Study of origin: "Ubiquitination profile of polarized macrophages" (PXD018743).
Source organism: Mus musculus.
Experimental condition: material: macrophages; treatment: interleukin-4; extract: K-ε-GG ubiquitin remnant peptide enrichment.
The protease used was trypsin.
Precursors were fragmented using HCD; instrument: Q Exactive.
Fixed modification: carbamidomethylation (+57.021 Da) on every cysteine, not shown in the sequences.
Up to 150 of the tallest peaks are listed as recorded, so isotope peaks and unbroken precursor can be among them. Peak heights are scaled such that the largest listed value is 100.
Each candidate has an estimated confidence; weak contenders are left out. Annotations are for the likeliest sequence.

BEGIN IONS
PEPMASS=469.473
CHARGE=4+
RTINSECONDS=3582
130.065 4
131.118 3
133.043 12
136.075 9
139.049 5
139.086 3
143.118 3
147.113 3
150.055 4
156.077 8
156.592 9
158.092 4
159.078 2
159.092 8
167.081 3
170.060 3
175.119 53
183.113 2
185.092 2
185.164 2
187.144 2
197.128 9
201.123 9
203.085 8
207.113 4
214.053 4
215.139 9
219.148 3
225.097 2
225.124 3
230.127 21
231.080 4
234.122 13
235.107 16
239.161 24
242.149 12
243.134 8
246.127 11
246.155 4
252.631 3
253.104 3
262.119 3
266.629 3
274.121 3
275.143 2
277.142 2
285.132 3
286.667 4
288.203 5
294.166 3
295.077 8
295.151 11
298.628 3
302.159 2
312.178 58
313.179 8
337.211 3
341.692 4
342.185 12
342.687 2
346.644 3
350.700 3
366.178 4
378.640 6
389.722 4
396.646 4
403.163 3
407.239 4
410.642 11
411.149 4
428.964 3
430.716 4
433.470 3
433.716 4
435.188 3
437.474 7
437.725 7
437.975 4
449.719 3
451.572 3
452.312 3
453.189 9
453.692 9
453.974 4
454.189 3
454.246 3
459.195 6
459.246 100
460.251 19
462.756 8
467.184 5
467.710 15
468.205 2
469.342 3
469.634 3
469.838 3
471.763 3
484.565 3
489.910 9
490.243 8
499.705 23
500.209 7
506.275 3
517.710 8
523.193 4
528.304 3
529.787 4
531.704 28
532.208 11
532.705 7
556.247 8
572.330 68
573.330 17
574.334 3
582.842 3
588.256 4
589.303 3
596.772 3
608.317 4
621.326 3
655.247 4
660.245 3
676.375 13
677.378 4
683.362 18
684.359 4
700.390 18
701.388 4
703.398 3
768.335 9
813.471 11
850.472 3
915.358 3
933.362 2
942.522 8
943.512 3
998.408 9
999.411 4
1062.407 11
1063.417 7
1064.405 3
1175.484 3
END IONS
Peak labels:
mz,ion
133.043,immonium C(cam)
156.592,y2++
158.092,y1-NH3+
175.119,y1+
215.139,int(LE-CO)
225.124,int(LE-H2O)
230.127,y3++
231.080,b2-CH4SO+
242.149,int(LQ)
243.134,int(LE)
246.127,int(CL-CO)
274.121,int(CL)
285.132,int(FH)
286.667,y4++
294.166,y2-H2O+
295.077,b2+
295.151,y2-NH3+
312.178,y2+
313.179,y2+ iso1
342.185,y5-NH3++
342.687,y5-NH3++ iso1
350.700,y5++
366.178,int(LDH)
403.163,int(CLE)
407.239,y6++
410.642,b6++
451.572,y10+++
459.246,y3+
460.251,y3+ iso1
462.756,y7-H2O++
467.184,b7++
471.763,y7++
489.910,y11+++
490.243,y11+++ iso1
523.193,b4+
528.304,y8++
531.704,b8++
532.208,b8++ iso1
532.705,b8++ iso2
572.330,y4+
573.330,y4+ iso1
574.334,y4+ iso2
588.256,b9++
608.317,y9++
660.245,b5+
683.362,y5-NH3+
684.359,y5-NH3+ iso1
700.390,y5+
701.388,y5+ iso1
813.471,y6+
915.358,b7-H2O+
933.362,b7+
942.522,y7+
998.408,b8-CH4SO+
999.411,b8-CH4SO+ iso1
1062.407,b8+
1063.417,b8+ iso1
1175.484,b9+
Best match: M(ox)M(ox)LDHCLELQLFHR 0.99
Modified residues: oxidation on M1 and oxidation on M2 | Formula: C80H127N23O23S3 | Theoretical neutral mass: 1873.8637 Da | Protein: Spectrin alpha chain, non-erythrocytic 1 (Sptan1, P16546) | Residues: 1439-1452 | Species: Mus musculus | Observed mass: 1873.863 Da